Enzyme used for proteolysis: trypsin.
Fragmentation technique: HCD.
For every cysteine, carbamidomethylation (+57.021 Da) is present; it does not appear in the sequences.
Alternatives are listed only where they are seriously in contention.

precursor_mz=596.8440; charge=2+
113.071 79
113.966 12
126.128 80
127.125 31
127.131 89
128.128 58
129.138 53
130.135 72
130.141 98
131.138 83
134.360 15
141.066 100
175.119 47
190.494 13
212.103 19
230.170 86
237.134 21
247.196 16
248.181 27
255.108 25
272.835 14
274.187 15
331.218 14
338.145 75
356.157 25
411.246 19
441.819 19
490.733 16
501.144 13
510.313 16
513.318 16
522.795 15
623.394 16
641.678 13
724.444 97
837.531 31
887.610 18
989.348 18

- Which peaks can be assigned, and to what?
  y(1) +R = 175.119; y(2) +V = 274.187; y(3) +H = 411.246; y(4) +V = 510.313; y(5) +L = 623.394; y(6) +T = 724.444; y(7) +L = 837.531; b(1) +[+43.0058]-P = 141.066; b(2) +N = 255.108; b(3) +T = 356.157; b(3)-H2O = 338.145; a(1) = 113.071

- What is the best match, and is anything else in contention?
    [+43.0058]-PNTLTLVHVR (99%)

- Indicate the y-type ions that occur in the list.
  y1, y2, y3, y4, y5, y6 and y7.

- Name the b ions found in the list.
  b1, b2 and b3.

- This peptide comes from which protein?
  Nuclear pore complex protein Nup155 (NUP155, O75694), residues 382 to 391.